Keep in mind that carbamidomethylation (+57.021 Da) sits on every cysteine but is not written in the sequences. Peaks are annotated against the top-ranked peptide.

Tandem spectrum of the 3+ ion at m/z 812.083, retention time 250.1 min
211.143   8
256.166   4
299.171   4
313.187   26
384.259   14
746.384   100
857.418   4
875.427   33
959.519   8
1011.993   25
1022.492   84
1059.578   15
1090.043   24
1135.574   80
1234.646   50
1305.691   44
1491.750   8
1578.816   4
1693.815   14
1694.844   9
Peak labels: 746.384 y6; 875.427 y7; 1022.492 y8; 1135.574 y9; 1234.646 y10; 1305.691 y11; 1491.750 y12; 1578.816 y13; 1693.815 y14; 1011.993 y17(2+); 1090.043 y19(2+); 256.166 b3; 313.187 b4; 857.418 y7-H2O
Possible identities:
1) AALGVDTIDSWAVLFEPENMKK	confident, 99%
Bond coverage: 12 of 21; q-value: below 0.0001; Organism: Pseudomonas putida; Observed mass: 2433.227 Da; Residues whose order the peaks leave open: A1-L3, D6-I8, P17-K22

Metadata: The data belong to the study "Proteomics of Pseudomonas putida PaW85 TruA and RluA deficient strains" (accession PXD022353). Organism(s): Pseudomonas putida KT2440. Peptides were generated by digestion with trypsin. MS instrument: LTQ Orbitrap XL.